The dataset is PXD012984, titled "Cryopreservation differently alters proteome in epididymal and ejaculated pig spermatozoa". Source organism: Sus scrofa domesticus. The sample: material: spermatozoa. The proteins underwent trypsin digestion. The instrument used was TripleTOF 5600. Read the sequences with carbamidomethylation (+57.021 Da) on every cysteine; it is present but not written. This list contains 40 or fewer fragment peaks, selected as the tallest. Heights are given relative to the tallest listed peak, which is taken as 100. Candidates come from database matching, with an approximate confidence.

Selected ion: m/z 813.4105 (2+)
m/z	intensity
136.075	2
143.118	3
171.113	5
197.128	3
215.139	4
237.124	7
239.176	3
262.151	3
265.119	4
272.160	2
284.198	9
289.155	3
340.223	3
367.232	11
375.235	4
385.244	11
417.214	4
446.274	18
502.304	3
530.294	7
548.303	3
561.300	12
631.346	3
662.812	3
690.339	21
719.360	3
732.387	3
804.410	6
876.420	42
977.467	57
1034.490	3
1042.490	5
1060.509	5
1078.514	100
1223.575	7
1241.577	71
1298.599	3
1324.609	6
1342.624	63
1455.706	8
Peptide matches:
#1 GLLTYTTWEDALSR - 99%
Modifications: none
Calculated monoisotopic mass: 1624.8097 Da
Mass error: -2.0 ppm
Intensity explained: 95%
Residues the ladder does not order: G1-L2, S13-R14
Peak assignments: 136.075: imm. Y, 143.118: a2, 171.113: b2, 197.128: int LT-H2O, 215.139: int LT, 237.124: int TY-CO, 262.151: y2, 265.119: int TY, 272.160: int ALS, 284.198: b3, 367.232: b4-H2O, 375.235: y3, 385.244: b4, 446.274: y4, 530.294: b5-H2O, 548.303: b5, 561.300: y5, 631.346: b6-H2O, 662.812: y11-H2O(2+), 690.339: y6, 719.360: y12-H2O(2+), 732.387: b7-H2O, 804.410: p-H2O(2+), 876.420: y7, 977.467: y8, 1060.509: y9-H2O, 1078.514: y9, 1223.575: y10-H2O, 1241.577: y10, 1324.609: y11-H2O, 1342.624: y11, 1455.706: y12